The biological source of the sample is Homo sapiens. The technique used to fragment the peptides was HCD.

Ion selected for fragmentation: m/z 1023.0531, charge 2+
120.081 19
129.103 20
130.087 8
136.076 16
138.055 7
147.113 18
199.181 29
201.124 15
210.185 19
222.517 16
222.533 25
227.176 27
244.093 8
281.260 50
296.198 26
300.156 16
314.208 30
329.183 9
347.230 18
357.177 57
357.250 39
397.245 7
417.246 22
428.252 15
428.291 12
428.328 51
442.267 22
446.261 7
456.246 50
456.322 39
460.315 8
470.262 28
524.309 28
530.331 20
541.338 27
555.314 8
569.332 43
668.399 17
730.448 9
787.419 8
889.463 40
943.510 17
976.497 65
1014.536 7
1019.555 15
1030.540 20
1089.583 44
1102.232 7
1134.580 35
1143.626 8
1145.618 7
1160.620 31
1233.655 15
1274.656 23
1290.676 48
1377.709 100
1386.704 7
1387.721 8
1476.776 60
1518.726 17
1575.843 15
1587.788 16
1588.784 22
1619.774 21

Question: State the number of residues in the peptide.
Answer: It contains 21 residues.

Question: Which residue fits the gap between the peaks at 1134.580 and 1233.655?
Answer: Measured gap 99.075 versus residue mass 99.068: a match to valine (V).

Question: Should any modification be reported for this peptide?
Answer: No reportable modification.

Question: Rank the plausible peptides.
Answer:
#1 LGGELVVSGVDSAMSLIQAAK - high

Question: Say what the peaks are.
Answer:
1377.709	y14
1476.776	y15
357.177	b4
1290.676	y13
569.332	b6
1134.580	y11
314.208	SLI internal
470.262	b5
541.338	a6
296.198	SLI-H2O internal
442.267	a5
417.246	y4
530.331	y5
129.103	y1-H2O
147.113	y1
668.399	b7
300.156	GEL internal
1575.843	y16
201.124	y2-NH3
1233.655	y12
1019.555	y10
730.448	y7
329.183	a4
244.093	GGE internal
130.087	y1-NH3
1014.536	precursor-NH3²⁺

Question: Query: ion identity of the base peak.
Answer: Peak m/z 1377.709 -> y14: the last 14 residues (SGVDSAMSLIQAAK), charge 1+.